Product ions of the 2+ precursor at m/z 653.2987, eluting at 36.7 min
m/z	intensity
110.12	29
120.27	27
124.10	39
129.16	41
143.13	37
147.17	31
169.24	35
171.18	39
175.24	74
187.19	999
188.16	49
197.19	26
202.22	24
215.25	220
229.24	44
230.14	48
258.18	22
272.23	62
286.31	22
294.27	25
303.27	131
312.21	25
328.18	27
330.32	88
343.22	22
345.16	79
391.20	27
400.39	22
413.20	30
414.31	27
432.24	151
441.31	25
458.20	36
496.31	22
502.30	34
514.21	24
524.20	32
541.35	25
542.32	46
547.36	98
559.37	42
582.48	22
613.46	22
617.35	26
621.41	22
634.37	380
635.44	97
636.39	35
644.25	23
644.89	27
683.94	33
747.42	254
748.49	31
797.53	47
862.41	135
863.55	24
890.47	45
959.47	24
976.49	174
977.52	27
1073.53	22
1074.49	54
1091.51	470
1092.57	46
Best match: TLDNDLSDEQR
Reliability: confident
Chemical formula: C51H84N16O24
Theoretical neutral mass: 1304.5844 Da
Matched intensity: 75%
Bond coverage: 9 of 10
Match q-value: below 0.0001
Organism: Salmonella phage
Observed mass: 1304.583 Da
Fragment annotation: y1 = 175.24; a2 = 187.19; b2-H2O = 197.19; b2 = 215.25; y2-NH3 = 286.31; y2 = 303.27; b3-H2O = 312.21; b3 = 330.32; y3 = 432.24; b5-H2O = 541.35; b5-NH3 = 542.32; y4 = 547.36; b5 = 559.37; y5-NH3 = 617.35; y5 = 634.37; y5 isotope = 635.44; y6 = 747.42; y6 isotope = 748.49; y7 = 862.41; y7 isotope = 863.55; y8-NH3 = 959.47; y8 = 976.49; y8 isotope = 977.52; y9-H2O = 1073.53; y9-NH3 = 1074.49; y9 = 1091.51; y9 isotope = 1092.57

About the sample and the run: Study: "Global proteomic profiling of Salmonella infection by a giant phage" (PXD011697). Species of origin: Salmonella phage SPN3US. Recorded for this sample: material: cells; medium: M9CA medium with glucose. Proteolytic enzyme: trypsin. The instrument was Orbitrap Fusion Lumos. Fragment masses are of low resolution, good to about 0.5 m/z.